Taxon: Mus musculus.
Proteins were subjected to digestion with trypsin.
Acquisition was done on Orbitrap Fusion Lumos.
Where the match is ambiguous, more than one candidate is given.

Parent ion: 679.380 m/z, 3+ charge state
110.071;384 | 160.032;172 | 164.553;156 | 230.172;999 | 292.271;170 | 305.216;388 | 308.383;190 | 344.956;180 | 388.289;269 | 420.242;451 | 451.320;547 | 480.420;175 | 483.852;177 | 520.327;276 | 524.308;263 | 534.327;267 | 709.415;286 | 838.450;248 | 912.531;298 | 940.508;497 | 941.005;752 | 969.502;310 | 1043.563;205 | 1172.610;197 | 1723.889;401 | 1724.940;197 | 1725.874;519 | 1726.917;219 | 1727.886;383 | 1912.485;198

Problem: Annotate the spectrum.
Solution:
mz,ion
451.320,y1
420.242,b1
305.216,intact tag
969.502,y5
709.415,y3
534.327,b4²⁺
838.450,y4

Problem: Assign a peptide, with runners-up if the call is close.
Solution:
1) [TMTpro]-DK[TMTpro]SQMEEEK[TMTpro] | 0.99

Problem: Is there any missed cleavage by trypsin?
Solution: The count is 1, after K2.

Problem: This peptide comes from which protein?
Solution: 1-phosphatidylinositol 4,5-bisphosphate phosphodiesterase beta-1 (Plcb1, Q9Z1B3), residues 1087 to 1095 (other genes whose proteins hold it: 1).

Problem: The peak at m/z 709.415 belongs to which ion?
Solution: m/z 709.415 is y3: the last 3 residues (EEK), charge 1+.

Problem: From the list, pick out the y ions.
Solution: y1, y3, y4 and y5.